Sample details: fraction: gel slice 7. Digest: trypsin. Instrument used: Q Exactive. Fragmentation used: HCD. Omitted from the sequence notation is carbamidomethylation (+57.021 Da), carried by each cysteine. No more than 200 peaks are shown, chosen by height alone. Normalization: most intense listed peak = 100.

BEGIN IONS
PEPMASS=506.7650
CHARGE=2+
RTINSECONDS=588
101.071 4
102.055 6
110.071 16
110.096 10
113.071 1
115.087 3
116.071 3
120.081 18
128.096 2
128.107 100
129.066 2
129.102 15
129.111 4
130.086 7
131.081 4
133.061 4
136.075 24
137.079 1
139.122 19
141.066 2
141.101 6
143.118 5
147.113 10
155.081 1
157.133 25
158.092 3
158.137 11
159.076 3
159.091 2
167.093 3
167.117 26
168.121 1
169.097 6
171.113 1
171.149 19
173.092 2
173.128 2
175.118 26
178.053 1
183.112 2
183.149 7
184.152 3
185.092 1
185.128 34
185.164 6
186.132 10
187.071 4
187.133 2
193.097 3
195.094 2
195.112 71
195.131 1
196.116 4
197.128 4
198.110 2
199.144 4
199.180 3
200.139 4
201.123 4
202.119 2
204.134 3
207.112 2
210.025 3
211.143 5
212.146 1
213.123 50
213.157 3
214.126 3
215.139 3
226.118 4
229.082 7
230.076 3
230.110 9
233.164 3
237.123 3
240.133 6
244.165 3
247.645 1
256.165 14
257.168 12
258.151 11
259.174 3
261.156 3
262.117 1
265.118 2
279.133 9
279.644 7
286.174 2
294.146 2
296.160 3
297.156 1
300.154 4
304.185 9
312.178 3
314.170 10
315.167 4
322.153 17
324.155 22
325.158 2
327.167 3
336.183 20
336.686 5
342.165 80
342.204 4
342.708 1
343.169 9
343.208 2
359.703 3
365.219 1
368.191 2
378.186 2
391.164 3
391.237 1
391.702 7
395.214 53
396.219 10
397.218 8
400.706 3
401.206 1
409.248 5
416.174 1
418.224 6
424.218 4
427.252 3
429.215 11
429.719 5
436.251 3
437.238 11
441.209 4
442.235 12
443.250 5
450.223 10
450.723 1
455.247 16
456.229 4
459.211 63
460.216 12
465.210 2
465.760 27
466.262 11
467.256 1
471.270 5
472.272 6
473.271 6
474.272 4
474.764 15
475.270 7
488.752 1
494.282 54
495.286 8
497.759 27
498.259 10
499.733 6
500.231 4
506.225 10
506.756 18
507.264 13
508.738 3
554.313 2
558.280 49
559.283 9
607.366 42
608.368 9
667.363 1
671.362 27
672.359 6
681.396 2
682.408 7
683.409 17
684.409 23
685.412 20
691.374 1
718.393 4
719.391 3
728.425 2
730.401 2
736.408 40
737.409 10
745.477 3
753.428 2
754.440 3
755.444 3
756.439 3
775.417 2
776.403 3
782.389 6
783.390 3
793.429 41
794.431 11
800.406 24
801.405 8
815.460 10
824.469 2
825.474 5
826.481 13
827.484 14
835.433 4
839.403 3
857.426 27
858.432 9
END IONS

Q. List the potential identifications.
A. [Acetyl]-LGELVHM[Oxidation]R (high)

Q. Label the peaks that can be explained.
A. 102.055: E immonium, 110.071: H immonium, 128.107: a(1)+, 129.111: a(1)+ 13C, 158.092: y(1)-NH3+, 159.076: int. GE-CO, 175.118: y(1)+, 185.128: a(2)+, 185.164: int. LV-CO, 186.132: a(2)+ 13C, 187.071: int. GE, 195.112: b(2)-H2O+, 196.116: b(2)-H2O+ 13C, 213.123: b(2)+, 213.157: int. LV, 214.126: b(2)+ 13C, 247.645: y(4)-CH4SO++, 279.644: y(4)++, 300.154: int. GEL, 304.185: y(5)-CH4SO++, 314.170: a(3)+, 322.153: y(2)+, 324.155: b(3)-H2O+, 325.158: b(3)-H2O+ 13C, 336.183: y(5)++, 336.686: y(5)++ 13C, 342.165: b(3)+, 342.204: int. ELV, 343.169: b(3)+ 13C, 343.208: int. ELV 13C, 391.702: y(6)-H2O++, 395.214: y(3)-CH4SO+, 396.219: y(3)-CH4SO+ 13C, 397.218: y(7)-CH4SO++, 400.706: y(6)++, 401.206: y(6)++ 13C, 427.252: a(4)+, 429.215: y(7)++, 429.719: y(7)++ 13C, 437.238: b(4)-H2O+, 455.247: b(4)+, 459.211: y(3)+, 460.216: y(3)+ 13C, 474.764: precursor-CH4SO++, 475.270: precursor-CH4SO++ 13C, 494.282: y(4)-CH4SO+, 495.286: y(4)-CH4SO+ 13C, 497.759: precursor-H2O++, 498.259: precursor-H2O++ 13C, 554.313: b(5)+, 558.280: y(4)+, 559.283: y(4)+ 13C, 607.366: y(5)-CH4SO+, 608.368: y(5)-CH4SO+ 13C, 671.362: y(5)+, 691.374: b(6)+, 736.408: y(6)-CH4SO+, 737.409: y(6)-CH4SO+ 13C, 782.389: y(6)-H2O+, 783.390: y(6)-H2O+ 13C, 793.429: y(7)-CH4SO+, 794.431: y(7)-CH4SO+ 13C, 800.406: y(6)+, 801.405: y(6)+ 13C, 857.426: y(7)+, 858.432: y(7)+ 13C

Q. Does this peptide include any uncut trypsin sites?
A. No missed sites.

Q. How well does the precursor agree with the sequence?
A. Calculated m/z: 506.7659; error: -1.7 ppm.

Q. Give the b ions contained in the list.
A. b2, b3, b4, b5 and b6.

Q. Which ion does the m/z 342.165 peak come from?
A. For m/z 342.165, the assignment is b(3)+: the first 3 residues (LGE), charge 1+.